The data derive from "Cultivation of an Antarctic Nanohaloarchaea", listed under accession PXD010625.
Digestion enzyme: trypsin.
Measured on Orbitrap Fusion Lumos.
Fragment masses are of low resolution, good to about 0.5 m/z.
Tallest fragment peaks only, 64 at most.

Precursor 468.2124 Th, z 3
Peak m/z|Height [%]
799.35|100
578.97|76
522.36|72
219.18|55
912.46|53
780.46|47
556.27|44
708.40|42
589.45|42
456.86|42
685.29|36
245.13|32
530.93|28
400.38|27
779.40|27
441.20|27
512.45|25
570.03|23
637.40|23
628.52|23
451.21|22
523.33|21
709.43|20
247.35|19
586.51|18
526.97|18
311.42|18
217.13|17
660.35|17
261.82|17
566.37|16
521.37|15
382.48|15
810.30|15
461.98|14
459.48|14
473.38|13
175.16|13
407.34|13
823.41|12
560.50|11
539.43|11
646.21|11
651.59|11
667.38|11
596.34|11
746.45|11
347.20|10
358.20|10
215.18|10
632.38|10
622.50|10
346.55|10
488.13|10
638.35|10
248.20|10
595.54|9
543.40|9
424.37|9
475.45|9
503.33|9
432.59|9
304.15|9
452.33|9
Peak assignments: 175.16 -> y1 | 304.15 -> y2 | 441.20 -> y3 | 556.27 -> y4 | 685.29 -> y5 | 799.35 -> y6 | 400.38 -> y6++ | 912.46 -> y7 | 456.86 -> y7++ | 521.37 -> y8++ | 578.97 -> y9++ | 628.52 -> y10++ | 424.37 -> b7++ | 219.18 -> a2
Possible identities:
#1 FVDELNEDHER [99%]
Modifications: none
Elemental formula: C59H87N17O23
Calculated monoisotopic mass: 1401.6161 Da
Intensity explained: 38%
Bonds covered: 10 of 10
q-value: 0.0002
Neutral mass: 1401.615 Da
Order not shown by the fragments: none